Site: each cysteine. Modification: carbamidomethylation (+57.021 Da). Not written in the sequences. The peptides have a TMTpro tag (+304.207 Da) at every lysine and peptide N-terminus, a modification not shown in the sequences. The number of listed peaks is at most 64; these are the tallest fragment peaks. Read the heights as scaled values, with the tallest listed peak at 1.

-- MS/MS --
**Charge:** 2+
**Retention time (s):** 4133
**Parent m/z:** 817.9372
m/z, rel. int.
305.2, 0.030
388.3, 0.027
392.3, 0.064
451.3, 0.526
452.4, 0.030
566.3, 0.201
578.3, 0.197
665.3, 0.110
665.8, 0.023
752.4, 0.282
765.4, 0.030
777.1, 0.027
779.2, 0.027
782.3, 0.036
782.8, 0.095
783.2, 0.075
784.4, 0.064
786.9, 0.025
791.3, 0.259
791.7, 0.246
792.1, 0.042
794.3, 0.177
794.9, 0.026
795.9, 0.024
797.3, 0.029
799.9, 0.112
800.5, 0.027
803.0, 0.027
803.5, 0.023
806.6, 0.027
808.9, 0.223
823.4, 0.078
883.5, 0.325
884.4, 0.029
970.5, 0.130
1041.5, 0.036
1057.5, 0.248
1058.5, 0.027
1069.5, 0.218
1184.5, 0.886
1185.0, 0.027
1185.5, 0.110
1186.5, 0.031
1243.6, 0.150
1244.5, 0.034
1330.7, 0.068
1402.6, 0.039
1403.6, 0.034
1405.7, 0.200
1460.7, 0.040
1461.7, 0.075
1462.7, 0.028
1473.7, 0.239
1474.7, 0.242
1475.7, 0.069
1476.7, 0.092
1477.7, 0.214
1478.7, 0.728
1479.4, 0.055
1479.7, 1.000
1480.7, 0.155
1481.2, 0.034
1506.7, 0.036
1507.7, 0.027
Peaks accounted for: [(451.3, "y1 +K"), (566.3, "y2 +D"), (752.4, "y3 +W"), (823.4, "y4 +A"), (970.5, "y5 +F"), (1057.5, "y6 +S"), (1243.6, "y8 +GE"), (392.3, "b1 +S"), (578.3, "b3 +GE"), (665.3, "b4 +S"), (883.5, "b6 +FA"), (1069.5, "b7 +W"), (1184.5, "b8 +D"), (794.3, "b5-H2O"), (1041.5, "a7"), (808.9, "parent-H2O++"), (452.4, "y1 isotope"), (884.4, "b6 isotope"), (1058.5, "y6 isotope"), (1244.5, "y8 isotope")]
Proposed peptide: SGESFAWDK
Estimated probability: 0.99
Elemental formula: C62[13C]14H113N13[15N]4O22 | Monoisotopic mass: 1633.8597 Da | Error: +0.1 ppm | Explained intensity: 45% | Cleavages seen: 7 of 8 | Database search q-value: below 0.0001 | Protein match: Alpha-1,2-mannosidase (KY5_6162c, A0A291QH95) | Order not fixed by the main ion series: G2-E3

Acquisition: Sample origin: Streptomyces formicae. Sample conditions: material: whole-cell biomass; medium: SFM agar; time: 5 days growth. Enzyme: trypsin. Peptides were fragmented with CID and the spectra were recorded on Orbitrap Eclipse. MS2 resolution: low (0.5 m/z tolerance).